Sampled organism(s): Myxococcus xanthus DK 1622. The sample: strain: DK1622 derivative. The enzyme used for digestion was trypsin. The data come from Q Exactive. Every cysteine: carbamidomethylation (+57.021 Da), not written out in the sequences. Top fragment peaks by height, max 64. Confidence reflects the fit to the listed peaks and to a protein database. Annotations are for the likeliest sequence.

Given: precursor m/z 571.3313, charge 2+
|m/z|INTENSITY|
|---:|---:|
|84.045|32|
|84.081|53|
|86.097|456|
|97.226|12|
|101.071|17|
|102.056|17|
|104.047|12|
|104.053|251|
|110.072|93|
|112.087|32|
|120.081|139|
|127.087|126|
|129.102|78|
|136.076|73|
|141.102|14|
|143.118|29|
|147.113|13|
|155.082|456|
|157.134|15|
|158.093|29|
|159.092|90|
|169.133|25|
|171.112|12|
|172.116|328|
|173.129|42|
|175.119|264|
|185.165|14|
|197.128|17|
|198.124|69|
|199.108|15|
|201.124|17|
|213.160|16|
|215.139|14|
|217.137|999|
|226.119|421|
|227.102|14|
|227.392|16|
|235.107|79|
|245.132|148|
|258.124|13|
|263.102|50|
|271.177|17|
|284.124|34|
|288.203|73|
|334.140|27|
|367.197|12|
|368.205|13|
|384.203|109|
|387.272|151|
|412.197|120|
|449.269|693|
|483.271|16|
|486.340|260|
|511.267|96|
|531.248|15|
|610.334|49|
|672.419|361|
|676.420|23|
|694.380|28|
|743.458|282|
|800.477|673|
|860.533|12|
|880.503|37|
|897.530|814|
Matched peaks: y1 +R (175.119), y2 +L (288.203), y3 +V (387.272), y4 +V (486.340), y5 +W (672.419), y6 +A (743.458), y7 +G (800.477), y8 +P (897.530), y8(2+) (449.269), b2 +ML (245.132), y1-NH3 (158.093), y2-NH3 (271.177), y8-NH3 (880.503), a2 (217.137), PG-CO internal (127.087), PG internal (155.082), VL-CO internal (185.165), VL internal (213.160), PGA internal (226.119), AW internal (258.124), PGAW internal (412.197), PGAWV internal (511.267), PGAWVV internal (610.334), imm L/I (86.097), imm M (104.053), imm R-NH3 (112.087), imm W (159.092)
Leading candidate: MLPGAWVVLR, confident, 99%
Modified residues: none; Molecular formula: C54H88N14O11S; Theoretical neutral mass: 1140.6478 Da; Mass error: +0.2 ppm; Explained intensity: 81%; Protein match: tRNA(His) guanylyltransferase (MXAN_5968, Q1CZS0); Residues whose order the peaks leave open: M1-L2